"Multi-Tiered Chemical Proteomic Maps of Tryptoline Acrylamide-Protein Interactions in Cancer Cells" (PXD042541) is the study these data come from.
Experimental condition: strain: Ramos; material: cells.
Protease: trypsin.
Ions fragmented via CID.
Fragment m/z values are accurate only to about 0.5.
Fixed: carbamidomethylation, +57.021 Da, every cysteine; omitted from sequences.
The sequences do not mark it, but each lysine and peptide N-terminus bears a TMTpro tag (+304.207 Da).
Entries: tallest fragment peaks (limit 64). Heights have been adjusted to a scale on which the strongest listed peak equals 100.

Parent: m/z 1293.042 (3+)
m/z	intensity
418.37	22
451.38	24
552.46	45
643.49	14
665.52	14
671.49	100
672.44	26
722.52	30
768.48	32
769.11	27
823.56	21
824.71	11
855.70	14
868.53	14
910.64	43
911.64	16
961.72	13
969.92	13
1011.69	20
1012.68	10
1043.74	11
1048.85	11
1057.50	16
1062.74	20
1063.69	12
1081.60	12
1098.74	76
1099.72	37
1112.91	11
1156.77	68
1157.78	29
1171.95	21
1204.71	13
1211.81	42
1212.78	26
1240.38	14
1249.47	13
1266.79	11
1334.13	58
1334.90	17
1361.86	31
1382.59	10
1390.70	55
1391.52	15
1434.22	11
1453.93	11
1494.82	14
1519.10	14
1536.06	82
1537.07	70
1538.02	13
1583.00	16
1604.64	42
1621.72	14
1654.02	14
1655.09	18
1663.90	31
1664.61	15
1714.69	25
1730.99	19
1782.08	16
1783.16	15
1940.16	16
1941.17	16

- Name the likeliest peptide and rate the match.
    LGPVPSSTIEPAEAQSASSDLPQVLSTSTGLTK [secure]

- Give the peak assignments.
  418.37 [b1] | 451.38 [y1] | 552.46 [y2] | 643.49 [a4 or b10++] | 665.52 [y3] | 671.49 [b4] | 672.44 [b4 isotope] | 722.52 [y4] | 768.48 [b5 or y12++] | 823.56 [y5] | 824.71 [y5 isotope] | 855.70 [b6] | 910.64 [y6] | 911.64 [y6 isotope] | 961.72 [b17-H2O++] | 969.92 [y16++] | 1011.69 [y7] | 1012.68 [y7 isotope] | 1043.74 [b8] | 1048.85 [y18++ or b19-H2O++] | 1057.50 [b19++] | 1081.60 [y8-NH3] | 1098.74 [y8] | 1099.72 [y8 isotope] | 1112.91 [y19++] | 1156.77 [b9] | 1157.78 [b9 isotope] | 1171.95 [b21++] | 1211.81 [y9] | 1334.13 [b24++] | 1390.70 [b25++] | 1434.22 [b26++] | 1453.93 [b12] | 1519.10 [b28-H2O++] | 1536.06 [y12] | 1537.07 [y12 isotope] | 1583.00 [b13] | 1654.02 [b14] | 1782.08 [b15] | 1783.16 [b15 isotope] | 1940.16 [b17] | 1941.17 [b17 isotope]

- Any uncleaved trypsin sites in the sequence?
  Missed sites: 0.

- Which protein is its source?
  Isoform 2 of RNA-binding protein 26 (RBM26, Q5T8P6-2), residues 640 to 672 (other genes whose proteins hold it: 1).